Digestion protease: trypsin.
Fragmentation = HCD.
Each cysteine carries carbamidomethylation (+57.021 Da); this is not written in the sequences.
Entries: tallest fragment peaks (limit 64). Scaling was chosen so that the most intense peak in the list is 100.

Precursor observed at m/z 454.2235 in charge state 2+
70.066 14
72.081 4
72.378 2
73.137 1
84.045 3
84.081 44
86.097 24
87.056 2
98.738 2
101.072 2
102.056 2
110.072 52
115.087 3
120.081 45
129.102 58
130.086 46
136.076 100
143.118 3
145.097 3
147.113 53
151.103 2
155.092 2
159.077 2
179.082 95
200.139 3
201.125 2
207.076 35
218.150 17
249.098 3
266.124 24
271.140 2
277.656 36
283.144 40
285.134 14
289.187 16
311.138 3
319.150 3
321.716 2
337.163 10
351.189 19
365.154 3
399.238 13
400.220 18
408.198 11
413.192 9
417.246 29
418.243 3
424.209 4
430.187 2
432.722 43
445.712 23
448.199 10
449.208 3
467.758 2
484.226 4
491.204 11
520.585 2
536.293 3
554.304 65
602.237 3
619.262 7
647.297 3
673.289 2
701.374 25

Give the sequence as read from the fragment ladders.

The precursor sits at m/z 454.2235 with charge 2+, so the neutral mass is 906.432 Da.

y ions: C-terminus first, starting mass water plus a proton (19.018):
y1 147.113: +128.095 = K
y2 218.150: +71.037 = A
y3 289.187: +71.037 = A
y4 417.246: +128.059 = Q
y5 554.304: +137.058 = H
y6 701.374: +147.070 = F
Beyond the last y ion, up to the whole peptide (MH+): 206.07 = Y with the terminal +43.01

Take a proton (1.007) as the start and read the b series from the N-terminus:
b1 207.076: +206.069 = Y with the terminal +43.01
b3 491.204: +284.128 = a gap that fits F + H (order open)
b4 619.262: +128.058 = Q
Mass difference, last b ion to MH+ minus H2O: 270.17 = a gap of unknown composition

The peptide in the match is [Carbamyl]-YFHQAAK, at 906.435 Da by calculation.

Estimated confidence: secure, 99%
Peak annotations: 84.045 = immonium Q-NH3; 84.081 = immonium K-NH3; 101.072 = immonium Q; 110.072 = immonium H; 120.081 = immonium F; 129.102 = y1-H2O; 130.086 = y1-NH3; 136.076 = immonium Y; 147.113 = y1; 179.082 = a1; 200.139 = y2-H2O; 201.125 = y2-NH3; 207.076 = b1; 218.150 = y2; 266.124 = internal HQ; 271.140 = internal QAA; 277.656 = y5 2+; 285.134 = internal FH; 289.187 = y3; 337.163 = internal HQA; 351.189 = y6 2+; 399.238 = y4-H2O; 400.220 = y4-NH3; 408.198 = internal HQAA; 413.192 = internal FHQ; 417.246 = y4; 445.712 = prec-NH3 2+; 491.204 = b3; 554.304 = y5; 602.237 = b4-NH3; 619.262 = b4; 701.374 = y6